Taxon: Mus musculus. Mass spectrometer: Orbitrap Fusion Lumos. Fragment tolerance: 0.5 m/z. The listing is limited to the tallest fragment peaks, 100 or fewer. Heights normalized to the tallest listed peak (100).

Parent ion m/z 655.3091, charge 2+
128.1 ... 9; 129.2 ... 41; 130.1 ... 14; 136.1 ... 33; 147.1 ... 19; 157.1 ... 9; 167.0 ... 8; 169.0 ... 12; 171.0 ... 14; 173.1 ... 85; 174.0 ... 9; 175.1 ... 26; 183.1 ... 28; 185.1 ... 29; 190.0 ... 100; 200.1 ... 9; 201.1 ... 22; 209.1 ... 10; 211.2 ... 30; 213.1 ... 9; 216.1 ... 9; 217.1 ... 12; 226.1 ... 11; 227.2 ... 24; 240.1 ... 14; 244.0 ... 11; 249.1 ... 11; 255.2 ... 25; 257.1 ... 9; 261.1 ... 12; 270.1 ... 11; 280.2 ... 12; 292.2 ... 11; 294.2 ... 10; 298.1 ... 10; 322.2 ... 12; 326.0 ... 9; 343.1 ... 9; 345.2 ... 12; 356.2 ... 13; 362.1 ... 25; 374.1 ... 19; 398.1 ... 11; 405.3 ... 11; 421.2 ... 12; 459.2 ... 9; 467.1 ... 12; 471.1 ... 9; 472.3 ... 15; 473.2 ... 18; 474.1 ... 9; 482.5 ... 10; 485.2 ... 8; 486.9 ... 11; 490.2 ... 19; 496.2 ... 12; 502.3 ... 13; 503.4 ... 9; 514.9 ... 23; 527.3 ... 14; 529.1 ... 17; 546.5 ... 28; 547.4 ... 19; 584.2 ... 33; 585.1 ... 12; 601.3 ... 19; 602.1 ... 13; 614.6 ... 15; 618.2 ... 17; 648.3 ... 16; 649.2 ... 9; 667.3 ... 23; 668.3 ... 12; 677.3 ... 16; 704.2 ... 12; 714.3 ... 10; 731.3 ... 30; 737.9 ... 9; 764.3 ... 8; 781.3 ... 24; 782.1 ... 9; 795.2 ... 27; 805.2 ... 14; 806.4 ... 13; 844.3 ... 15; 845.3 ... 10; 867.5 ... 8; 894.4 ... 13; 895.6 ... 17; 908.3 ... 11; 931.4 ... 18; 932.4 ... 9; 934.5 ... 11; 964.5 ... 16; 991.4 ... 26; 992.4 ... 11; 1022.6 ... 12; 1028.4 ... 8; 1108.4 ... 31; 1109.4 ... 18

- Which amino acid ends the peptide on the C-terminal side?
  Lysine (K)

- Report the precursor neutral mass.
  Applying (m/z − 1.00728) × 2 yields 1308.604 Da.

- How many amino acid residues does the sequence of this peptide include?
  10 residues long.

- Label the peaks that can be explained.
  y1 at 147.1, y2 at 261.1, y3 at 362.1, y4 at 490.2, y5 at 618.2, y6 at 781.3, y7 at 894.4, y8 at 991.4, b1 at 190.0, b4 at 529.1, y1-H2O at 129.2, y2-NH3 at 244.0, y4-NH3 at 473.2, y5-NH3 at 601.3, y6-NH3 at 764.3, b3-H2O at 398.1, immonium Y at 136.1, y6 isotope at 782.1, y8 isotope at 992.4

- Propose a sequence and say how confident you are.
  * (ac)-M(ox)EPLYQQTNK: near certain, 99%